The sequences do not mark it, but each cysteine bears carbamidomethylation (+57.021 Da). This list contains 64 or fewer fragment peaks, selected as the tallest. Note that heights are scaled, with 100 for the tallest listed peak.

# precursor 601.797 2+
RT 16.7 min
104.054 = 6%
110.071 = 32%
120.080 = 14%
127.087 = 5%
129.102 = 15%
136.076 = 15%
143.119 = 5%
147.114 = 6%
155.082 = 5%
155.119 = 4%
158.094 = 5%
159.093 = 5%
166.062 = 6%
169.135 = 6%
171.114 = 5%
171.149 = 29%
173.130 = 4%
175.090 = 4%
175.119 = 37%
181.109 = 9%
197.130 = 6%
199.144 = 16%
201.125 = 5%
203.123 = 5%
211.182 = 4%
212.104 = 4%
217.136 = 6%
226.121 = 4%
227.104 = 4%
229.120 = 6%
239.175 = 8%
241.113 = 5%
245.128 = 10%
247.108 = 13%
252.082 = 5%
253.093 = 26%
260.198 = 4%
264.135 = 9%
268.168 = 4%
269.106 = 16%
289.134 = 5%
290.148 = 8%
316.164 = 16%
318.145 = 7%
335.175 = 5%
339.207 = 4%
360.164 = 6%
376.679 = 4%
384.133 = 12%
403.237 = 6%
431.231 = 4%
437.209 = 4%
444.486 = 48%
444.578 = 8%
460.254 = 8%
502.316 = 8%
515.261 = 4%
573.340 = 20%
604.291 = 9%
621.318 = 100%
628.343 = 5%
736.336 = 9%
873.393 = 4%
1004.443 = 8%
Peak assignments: y1 175.119, y5 621.318, y6 736.336, y7(2+) 437.209, y8 1004.443, b2 199.144, y1-NH3 158.094, y2-NH3 289.134, y5-NH3 604.291, a2 171.149, internal MH-CO 241.113, internal PF 245.128, internal HD 253.093, internal MH 269.106, internal PFA 316.164, internal MHD 384.133, Imm-M 104.054, Imm-H 110.071, Imm-F 120.080
Top candidate: VVMHDPFAMR, confident
Mods: none
Explained intensity: 52%
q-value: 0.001
Stretches of unproven order: P6-M9

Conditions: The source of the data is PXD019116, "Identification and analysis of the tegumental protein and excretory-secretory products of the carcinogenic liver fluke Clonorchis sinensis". The study covers Rattus norvegicus and Clonorchis sinensis. The sample: time: adult stage. Digestion was done with trypsin. The peptides were measured on LTQ Orbitrap Elite.